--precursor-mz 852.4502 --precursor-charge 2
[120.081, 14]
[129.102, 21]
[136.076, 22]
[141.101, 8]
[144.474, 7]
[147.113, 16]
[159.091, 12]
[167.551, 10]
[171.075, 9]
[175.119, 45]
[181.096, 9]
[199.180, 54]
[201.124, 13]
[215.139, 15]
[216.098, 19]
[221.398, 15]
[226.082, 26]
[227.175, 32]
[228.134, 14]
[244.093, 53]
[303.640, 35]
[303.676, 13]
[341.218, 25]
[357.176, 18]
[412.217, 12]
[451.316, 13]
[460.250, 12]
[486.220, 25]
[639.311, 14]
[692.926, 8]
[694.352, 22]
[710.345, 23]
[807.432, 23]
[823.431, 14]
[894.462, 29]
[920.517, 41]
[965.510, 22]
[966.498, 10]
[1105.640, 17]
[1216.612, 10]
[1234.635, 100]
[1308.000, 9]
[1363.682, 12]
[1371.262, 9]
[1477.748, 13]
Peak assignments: none made
Candidate peptides: none found
Observed mass: 1702.886 Da

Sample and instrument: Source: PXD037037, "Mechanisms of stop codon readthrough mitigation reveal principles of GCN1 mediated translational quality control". Species in the dataset: Caenorhabditis elegans and Homo sapiens. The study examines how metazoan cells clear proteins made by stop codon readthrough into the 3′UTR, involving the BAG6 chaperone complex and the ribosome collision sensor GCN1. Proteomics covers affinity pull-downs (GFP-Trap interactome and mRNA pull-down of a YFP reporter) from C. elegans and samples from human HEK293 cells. Digestion: trypsin. Acquired on Q Exactive HF with HCD.